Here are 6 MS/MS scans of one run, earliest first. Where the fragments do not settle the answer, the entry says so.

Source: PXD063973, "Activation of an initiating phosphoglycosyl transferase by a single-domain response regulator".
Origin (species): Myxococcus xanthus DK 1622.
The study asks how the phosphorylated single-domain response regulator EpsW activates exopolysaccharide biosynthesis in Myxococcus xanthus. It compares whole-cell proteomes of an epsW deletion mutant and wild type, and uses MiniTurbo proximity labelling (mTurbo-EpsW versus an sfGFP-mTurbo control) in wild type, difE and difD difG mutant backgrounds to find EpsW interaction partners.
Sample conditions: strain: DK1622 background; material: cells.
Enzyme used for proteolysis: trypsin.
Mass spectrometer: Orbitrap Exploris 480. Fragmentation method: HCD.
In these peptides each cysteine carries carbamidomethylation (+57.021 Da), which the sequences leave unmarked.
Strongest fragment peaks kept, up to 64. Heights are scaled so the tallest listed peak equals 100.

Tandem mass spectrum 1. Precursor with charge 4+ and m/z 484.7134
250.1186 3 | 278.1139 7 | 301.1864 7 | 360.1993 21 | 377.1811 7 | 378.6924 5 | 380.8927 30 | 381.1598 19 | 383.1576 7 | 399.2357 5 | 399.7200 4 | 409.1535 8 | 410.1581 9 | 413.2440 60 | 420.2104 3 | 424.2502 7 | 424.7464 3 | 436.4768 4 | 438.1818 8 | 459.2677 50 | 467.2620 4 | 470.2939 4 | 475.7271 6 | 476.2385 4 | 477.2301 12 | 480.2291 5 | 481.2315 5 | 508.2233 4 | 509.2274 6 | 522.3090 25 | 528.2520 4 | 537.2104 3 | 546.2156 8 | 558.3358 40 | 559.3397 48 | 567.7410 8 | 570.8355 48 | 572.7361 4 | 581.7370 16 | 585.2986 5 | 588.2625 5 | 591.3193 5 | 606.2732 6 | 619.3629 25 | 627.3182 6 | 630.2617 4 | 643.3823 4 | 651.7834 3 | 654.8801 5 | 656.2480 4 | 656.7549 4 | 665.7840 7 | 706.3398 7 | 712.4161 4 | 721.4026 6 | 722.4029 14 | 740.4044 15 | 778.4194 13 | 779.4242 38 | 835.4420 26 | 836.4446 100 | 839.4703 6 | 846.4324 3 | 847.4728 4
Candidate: SGAPVAAAPDESAPAEGGSEK with a potassium ion in place of a proton (+37.956 Da); the site is not settled
Match probability: 40%
Alternative assignments: another sequence or form (60%)
Marked peaks: 477.2301 y5; 606.2732 y6; 588.2625 y6-H2O; 656.7549 y13^2 isotope; 656.2480 y13^2; 420.2104 y4

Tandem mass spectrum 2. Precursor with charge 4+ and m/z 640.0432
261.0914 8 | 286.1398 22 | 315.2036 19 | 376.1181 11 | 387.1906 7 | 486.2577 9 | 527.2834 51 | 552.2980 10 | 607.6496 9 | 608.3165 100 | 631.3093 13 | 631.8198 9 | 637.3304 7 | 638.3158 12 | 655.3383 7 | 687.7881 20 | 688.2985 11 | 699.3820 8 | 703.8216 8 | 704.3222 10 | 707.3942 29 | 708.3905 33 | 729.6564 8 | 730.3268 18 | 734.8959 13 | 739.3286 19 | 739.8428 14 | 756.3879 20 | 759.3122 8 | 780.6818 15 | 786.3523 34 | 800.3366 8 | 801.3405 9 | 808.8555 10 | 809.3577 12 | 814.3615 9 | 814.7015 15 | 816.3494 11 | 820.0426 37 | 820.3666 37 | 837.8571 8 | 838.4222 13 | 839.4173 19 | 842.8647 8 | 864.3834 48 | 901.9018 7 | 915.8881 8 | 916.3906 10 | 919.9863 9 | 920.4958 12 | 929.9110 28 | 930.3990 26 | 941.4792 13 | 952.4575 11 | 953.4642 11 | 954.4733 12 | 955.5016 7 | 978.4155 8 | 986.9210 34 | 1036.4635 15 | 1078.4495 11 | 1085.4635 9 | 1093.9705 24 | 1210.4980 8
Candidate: VTGLDVNMSYAANLENATQPDAPK + a calcium ion in place of two protons (+37.947 Da) (site open)
Match probability: 90%
Marked peaks: 527.2834 y5; 864.3834 y16^2; 986.9210 y18^2; 929.9110 y17^2; 1093.9705 y20^2; 286.1398 internal-GLD; 756.3879 y7; 739.3286 y14^2; 315.2036 y3; 730.3268 y14-H2O^2; 1036.4635 y19^2; 941.4792 y9; 638.3158 y6-NH3; 704.3222 y13^2 isotope; 486.2577 b5; 1085.4635 y20-NH3^2; 978.4155 y18-NH3^2; 703.8216 y13^2; 655.3383 y6; 637.3304 y6-H2O; 387.1906 internal-TGLD

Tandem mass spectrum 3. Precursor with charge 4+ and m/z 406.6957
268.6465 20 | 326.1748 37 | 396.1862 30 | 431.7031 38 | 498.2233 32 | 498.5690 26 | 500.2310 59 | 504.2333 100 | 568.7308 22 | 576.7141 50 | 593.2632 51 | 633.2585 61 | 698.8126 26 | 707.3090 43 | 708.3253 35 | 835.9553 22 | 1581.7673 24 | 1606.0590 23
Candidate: none found

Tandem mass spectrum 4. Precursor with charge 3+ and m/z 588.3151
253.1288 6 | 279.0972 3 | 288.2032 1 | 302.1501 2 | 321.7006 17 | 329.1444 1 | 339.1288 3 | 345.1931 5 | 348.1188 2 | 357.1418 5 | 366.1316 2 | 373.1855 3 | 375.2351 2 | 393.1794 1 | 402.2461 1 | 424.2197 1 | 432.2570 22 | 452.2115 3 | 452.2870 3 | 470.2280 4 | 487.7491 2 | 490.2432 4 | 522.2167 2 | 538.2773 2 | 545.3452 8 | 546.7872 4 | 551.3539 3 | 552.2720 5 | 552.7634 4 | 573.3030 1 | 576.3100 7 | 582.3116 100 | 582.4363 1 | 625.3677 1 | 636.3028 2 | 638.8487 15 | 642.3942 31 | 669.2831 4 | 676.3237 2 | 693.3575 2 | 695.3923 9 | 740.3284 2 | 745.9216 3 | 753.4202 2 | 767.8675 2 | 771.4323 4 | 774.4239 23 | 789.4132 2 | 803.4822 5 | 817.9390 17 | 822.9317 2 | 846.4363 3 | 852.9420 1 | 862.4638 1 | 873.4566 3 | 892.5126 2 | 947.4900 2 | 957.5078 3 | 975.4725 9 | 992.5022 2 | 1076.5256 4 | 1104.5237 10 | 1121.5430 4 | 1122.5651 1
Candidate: QSGTLLALGEEPIGSLR, carrying a sodium ion in place of a proton (+21.982 Da) at an undetermined site
Match probability: 90%
Marked peaks: 582.3116 y11^2; 642.3942 y6; 774.4239 y15^2; 432.2570 y4; 321.7006 y6^2; 817.9390 y16^2; 638.8487 y12^2; 1104.5237 b11-NH3; 975.4725 b10-NH3; 695.3923 y13^2; 545.3452 y5; 357.1418 b4-NH3; 546.7872 y10^2; 771.4323 y7; 490.2432 y9^2; 470.2280 b5-NH3; 1121.5430 b11; 753.4202 y7-H2O; 538.2773 y10-NH3^2; 992.5022 b10; 375.2351 y3; 573.3030 y11-H2O^2; 625.3677 y6-NH3; 288.2032 y2

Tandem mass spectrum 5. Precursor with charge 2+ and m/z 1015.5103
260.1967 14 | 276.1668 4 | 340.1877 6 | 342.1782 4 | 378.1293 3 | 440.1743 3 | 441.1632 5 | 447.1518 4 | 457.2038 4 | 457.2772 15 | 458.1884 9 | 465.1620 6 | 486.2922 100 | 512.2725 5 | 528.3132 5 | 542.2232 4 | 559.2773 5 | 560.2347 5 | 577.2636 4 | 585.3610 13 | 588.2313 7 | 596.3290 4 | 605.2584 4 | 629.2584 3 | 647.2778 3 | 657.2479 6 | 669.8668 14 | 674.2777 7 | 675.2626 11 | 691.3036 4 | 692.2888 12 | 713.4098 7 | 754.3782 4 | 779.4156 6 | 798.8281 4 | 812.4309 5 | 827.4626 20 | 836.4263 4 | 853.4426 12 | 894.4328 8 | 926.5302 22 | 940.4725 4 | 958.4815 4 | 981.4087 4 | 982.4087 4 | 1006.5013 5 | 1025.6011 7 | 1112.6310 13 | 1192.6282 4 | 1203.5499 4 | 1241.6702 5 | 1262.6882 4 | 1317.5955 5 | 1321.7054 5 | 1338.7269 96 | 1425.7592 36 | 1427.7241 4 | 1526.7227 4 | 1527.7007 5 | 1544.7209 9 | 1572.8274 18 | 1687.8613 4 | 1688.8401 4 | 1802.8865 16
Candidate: NLN[Deamidated]DFSPESVVNQVPELK
Match probability: 55%
Alternative assignments: another sequence or form (45%)
Marked peaks: 486.2922 y4; 1338.7269 y12; 1425.7592 y13; 926.5302 y8; 827.4626 y7; 1572.8274 y14; 1802.8865 y16; 669.8668 y12^2; 260.1967 y2; 1112.6310 y10; 585.3610 y5; 692.2888 b6; 675.2626 b6-NH3; 458.1884 b4; 1544.7209 b14; 1025.6011 y9; 588.2313 b5-NH3; 674.2777 b6-H2O; 465.1620 internal-N[Deamidated]DFS; 340.1877 internal-PEL; 441.1632 b4-NH3; 1527.7007 b14-NH3; 1317.5955 b12; 1241.6702 y11; 1321.7054 y12-NH3; 1006.5013 p-H2O^2; 512.2725 internal-PESVV; 958.4815 y17^2; 605.2584 b5; 1687.8613 y15; 1203.5499 b11; 577.2636 a5; 342.1782 internal-VNQ; 1526.7227 b14-H2O; 378.1293 internal-N[Deamidated]DF; 440.1743 b4-H2O

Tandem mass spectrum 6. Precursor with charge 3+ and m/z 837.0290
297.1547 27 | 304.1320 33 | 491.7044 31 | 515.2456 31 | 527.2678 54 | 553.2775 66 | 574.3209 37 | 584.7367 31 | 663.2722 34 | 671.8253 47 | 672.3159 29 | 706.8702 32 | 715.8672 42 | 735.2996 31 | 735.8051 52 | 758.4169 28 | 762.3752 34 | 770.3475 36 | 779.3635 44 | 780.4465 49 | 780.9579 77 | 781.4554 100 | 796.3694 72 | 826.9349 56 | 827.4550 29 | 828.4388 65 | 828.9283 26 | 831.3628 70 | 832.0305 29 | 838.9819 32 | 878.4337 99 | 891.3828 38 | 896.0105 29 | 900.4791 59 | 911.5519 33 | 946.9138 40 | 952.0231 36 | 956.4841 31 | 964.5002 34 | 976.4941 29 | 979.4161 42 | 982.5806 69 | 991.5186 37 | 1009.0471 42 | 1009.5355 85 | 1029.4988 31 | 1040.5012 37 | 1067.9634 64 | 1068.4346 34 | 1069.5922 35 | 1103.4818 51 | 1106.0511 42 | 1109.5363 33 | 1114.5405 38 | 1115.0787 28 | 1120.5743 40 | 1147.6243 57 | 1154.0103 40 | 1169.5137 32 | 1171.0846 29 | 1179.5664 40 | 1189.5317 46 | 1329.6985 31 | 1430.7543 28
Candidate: MATANQLVDADTAEMIAGDYGWK with a calcium ion in place of two protons (+37.947 Da) (unlocalised)
Match probability: 40%
Alternative assignments: another sequence or form (60%)
Marked peaks: 796.3694 y7; 831.3628 p-NH3^3; 553.2775 y4; 1067.9634 y19^2; 1103.4818 y20^2; 1189.5317 y22^2; 1154.0103 y21^2; 946.9138 y17^2; 1040.5012 y9; 304.1320 b3; 1169.5137 y10